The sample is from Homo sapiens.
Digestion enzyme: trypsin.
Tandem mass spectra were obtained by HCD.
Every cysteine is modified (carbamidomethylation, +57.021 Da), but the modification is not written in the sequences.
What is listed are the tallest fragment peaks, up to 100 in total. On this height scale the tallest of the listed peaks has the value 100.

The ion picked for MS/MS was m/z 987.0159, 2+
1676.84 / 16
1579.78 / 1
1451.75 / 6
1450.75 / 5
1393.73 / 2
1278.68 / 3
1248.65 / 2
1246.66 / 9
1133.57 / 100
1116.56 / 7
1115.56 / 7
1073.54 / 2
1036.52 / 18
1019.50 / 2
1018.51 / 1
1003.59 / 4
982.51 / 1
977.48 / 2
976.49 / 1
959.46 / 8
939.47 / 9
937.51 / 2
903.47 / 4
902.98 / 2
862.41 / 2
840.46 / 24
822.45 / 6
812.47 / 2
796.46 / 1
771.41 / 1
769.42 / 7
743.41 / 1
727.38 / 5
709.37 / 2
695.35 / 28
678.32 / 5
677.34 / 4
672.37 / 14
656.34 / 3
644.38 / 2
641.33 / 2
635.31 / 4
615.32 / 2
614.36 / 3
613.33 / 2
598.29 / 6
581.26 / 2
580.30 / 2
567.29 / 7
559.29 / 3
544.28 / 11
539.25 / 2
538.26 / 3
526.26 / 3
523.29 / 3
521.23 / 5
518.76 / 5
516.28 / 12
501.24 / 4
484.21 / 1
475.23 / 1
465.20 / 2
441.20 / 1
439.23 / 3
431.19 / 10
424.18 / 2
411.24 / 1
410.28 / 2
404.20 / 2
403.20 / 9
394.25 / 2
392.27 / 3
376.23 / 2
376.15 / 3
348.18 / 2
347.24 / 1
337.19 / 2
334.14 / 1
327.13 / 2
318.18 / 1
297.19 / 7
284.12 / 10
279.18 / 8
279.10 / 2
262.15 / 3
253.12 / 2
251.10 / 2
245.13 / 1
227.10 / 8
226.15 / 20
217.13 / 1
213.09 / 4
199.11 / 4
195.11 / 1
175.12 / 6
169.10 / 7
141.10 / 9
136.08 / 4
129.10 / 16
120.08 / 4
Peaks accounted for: 175.12 y1, 501.24 y5, 598.29 y6, 695.35 y7, 939.47 y9, 1036.52 y10, 518.76 y10²⁺, 1133.57 y11, 567.29 y11²⁺, 1246.66 y12, 1393.73 y13, 1450.75 y14, 1579.78 y15, 1676.84 y16, 902.98 y17²⁺, 169.10 b2, 297.19 b3, 394.25 b4, 523.29 b5, 727.38 b7, 840.46 b8, 937.51 b9, 1278.68 b12, 484.21 y5-NH3, 581.26 y6-NH3, 677.34 y7-H2O, 678.32 y7-NH3, 1018.51 y10-H2O, 1019.50 y10-NH3, 1115.56 y11-H2O, 1116.56 y11-NH3, 615.32 y12-NH3²⁺, 279.18 b3-H2O, 376.23 b4-H2O, 709.37 b7-H2O, 822.45 b8-H2O, 141.10 a2, 812.47 a8, 195.11 internal PP, 199.11 internal PE-CO, 217.13 internal PF-CO, 226.15 internal PK, 227.10 internal PE, 245.13 internal PF, 284.12 internal PEG, 318.18 internal GFL, 327.13 internal PGGD, 334.14 internal EGF, 424.18 internal PPGGD, 431.19 internal PEGF, 439.23 internal PPPF, 521.23 internal PPPGGD, 544.28 internal PEGFL, 641.33 internal PEGFLP, 656.34 internal PKPEGF, 120.08 immonium F, 903.47 y17²⁺ isotope, 1451.75 y14 isotope
First choice: APKPEGFLPPPFPPPGGDR, probability 0.99
Mods: none; Formula: C94H137N23O24; Theoretical neutral mass: 1972.0207 Da; Precursor error: -1.7 ppm; Share of listed intensity explained: 75%; Cleavages seen: 13 of 18; Source protein: RNA-binding protein EWS (EWSR1, Q01844); Residues: 545-563; Taxon: Homo sapiens; Precursor neutral mass: 1972.017 Da